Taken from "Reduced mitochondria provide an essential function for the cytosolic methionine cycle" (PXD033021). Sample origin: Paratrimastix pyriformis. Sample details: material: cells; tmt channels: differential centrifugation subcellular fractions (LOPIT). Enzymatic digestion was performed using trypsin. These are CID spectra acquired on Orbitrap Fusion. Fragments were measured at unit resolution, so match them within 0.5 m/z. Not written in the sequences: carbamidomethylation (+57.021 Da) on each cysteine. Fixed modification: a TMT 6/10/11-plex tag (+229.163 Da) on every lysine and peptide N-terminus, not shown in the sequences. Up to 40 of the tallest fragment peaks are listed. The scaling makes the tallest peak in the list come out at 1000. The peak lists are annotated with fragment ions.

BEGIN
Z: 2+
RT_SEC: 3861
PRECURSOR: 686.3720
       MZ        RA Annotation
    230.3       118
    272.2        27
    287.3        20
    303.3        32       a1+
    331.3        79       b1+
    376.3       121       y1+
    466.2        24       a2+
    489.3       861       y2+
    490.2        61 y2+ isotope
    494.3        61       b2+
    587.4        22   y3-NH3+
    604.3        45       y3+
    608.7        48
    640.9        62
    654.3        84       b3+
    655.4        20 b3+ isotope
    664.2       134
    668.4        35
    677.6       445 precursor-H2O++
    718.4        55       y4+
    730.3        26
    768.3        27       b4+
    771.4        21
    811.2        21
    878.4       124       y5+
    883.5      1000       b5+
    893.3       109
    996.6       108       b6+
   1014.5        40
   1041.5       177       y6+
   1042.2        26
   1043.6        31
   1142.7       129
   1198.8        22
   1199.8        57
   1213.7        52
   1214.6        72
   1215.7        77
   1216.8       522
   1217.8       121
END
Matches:
1. TYCNDLK, probability 99%
PTMs: only the fixed ones
Elemental formula: C54[13C]8H100N12[15N]2O18S
Precursor error: +1.8 ppm
Bonds covered: 6 of 6
Neutral mass: 1370.729 Da
Residues the ladder does not order: none